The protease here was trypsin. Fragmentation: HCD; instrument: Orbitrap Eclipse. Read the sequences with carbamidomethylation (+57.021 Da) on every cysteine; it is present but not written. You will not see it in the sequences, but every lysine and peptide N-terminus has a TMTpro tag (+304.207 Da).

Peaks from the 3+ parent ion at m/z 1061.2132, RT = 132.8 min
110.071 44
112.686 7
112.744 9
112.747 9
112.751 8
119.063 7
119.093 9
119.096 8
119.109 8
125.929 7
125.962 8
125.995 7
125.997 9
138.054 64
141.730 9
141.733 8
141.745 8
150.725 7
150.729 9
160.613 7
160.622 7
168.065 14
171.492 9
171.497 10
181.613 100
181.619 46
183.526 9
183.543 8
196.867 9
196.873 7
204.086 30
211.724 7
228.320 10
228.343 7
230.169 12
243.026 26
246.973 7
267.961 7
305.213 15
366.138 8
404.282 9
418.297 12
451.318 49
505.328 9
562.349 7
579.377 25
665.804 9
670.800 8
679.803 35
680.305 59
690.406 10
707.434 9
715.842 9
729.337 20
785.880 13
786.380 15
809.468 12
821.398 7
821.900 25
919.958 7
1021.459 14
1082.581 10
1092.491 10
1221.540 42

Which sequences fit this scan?
VEEEDDAEHVLALTMLCLTEGAK, 99%

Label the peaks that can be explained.
451.318  y1
579.377  y3
809.468  y5
1082.581  y7
404.282  b1
1021.459  b6
1092.491  b7
1221.540  b8
679.803  b9^2
729.337  b10^2
785.880  b11^2
821.398  b12^2
562.349  y3-17
690.406  y4-18
670.800  b9-18^2
505.328  a2
110.071  immonium H
305.213  tag ion
786.380  b11^2 13C

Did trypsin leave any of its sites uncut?
None.